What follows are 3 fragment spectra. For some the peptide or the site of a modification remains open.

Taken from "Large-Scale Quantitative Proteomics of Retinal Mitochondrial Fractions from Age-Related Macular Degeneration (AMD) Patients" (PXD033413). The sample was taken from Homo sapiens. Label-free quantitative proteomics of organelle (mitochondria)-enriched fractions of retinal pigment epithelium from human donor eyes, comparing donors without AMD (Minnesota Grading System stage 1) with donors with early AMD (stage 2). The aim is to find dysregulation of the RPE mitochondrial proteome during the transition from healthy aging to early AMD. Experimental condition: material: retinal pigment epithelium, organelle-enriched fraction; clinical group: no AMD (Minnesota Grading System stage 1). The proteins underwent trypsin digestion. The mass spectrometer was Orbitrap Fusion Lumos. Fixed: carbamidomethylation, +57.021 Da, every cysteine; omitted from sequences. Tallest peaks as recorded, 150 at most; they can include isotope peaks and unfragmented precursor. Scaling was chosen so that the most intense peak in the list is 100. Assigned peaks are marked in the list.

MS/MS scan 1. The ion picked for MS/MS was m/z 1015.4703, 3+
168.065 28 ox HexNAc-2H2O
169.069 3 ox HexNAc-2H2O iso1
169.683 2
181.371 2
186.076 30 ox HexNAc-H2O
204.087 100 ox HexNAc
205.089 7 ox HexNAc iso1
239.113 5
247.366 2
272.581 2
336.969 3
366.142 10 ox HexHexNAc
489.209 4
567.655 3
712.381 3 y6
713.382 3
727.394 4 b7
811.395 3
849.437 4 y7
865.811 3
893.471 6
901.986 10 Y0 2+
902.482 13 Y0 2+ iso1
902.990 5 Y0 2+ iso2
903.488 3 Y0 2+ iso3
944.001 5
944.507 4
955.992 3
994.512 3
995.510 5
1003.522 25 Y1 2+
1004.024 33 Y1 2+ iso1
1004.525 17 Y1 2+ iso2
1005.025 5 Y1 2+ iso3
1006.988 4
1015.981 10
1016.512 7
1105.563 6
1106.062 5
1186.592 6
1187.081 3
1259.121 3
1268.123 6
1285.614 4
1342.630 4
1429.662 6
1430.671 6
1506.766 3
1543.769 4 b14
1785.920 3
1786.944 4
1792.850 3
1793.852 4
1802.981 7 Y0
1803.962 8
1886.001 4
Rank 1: LSALDNLLNHSSMFLK carrying about 1241 Da of N-glycan of unsettled composition [90%]

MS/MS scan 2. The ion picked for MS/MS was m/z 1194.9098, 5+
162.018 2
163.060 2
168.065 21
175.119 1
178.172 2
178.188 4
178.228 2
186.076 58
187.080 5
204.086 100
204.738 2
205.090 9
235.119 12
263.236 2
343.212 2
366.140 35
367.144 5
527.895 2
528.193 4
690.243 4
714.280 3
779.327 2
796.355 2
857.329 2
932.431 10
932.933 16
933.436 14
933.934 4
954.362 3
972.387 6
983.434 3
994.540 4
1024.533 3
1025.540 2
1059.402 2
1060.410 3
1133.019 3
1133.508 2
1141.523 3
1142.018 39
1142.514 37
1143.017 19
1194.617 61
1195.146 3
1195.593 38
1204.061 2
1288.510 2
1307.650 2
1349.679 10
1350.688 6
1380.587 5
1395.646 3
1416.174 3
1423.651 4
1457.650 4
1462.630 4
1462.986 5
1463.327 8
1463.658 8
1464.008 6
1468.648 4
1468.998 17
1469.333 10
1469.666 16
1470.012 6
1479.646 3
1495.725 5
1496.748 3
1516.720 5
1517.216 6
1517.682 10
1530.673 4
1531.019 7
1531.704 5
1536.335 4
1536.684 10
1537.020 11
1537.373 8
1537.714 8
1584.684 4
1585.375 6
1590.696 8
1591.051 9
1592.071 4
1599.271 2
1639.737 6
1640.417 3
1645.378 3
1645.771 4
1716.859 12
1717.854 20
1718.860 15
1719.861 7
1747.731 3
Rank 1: no peptide assigned

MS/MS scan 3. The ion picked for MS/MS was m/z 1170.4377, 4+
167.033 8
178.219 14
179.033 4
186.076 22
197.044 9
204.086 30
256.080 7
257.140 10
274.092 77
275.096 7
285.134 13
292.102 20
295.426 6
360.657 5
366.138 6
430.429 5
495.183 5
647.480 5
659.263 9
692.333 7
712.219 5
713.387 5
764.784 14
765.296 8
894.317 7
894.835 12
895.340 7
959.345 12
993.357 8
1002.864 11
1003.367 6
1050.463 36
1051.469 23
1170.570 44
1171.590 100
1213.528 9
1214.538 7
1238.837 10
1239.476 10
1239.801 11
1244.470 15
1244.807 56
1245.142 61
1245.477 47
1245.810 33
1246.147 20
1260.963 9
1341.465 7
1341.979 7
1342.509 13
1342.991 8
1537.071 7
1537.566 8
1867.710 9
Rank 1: none found